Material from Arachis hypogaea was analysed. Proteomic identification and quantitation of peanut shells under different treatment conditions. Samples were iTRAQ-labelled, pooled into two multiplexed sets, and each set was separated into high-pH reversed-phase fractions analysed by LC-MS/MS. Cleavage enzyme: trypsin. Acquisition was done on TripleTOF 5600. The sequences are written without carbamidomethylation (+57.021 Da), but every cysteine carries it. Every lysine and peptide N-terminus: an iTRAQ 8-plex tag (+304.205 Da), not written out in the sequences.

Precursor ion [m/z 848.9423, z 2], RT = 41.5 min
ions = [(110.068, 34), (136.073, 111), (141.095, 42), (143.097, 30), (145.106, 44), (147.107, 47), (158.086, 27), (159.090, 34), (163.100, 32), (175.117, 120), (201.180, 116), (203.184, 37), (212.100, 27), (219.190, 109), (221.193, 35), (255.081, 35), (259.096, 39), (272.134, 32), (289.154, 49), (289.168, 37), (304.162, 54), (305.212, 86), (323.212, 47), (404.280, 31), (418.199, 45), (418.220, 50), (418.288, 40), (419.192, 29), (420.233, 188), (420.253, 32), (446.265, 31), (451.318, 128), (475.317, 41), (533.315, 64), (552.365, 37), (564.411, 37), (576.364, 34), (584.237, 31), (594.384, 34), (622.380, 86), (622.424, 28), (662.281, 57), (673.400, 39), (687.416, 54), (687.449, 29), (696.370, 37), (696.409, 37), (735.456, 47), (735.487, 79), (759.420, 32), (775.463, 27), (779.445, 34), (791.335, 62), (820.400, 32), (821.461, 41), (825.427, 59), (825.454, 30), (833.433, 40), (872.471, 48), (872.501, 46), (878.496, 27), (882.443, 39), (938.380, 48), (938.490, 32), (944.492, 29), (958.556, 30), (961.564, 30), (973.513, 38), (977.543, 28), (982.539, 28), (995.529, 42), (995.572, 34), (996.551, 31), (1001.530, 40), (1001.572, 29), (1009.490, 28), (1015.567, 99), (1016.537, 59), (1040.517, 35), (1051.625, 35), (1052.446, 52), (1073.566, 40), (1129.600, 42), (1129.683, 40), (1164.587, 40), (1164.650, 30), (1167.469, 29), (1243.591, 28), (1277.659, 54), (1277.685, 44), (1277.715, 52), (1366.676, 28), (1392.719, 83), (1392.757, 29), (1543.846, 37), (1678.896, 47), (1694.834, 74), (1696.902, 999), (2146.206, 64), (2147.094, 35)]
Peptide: DLYEILLDENR
Est. probability: 0.90
Theoretical neutral mass: 1695.8986 Da | Error: -16.8 ppm
Annotation:
136.073,immonium Y
175.117,y1
272.134,y2-NH3
289.154,y2
305.212,intact tag
418.199,y3
420.233,b1
533.315,b2
696.370,b3
825.427,b4
872.471,y7
938.490,b5
1001.530,y8
1164.587,y9
1164.650,b7
1277.685,y10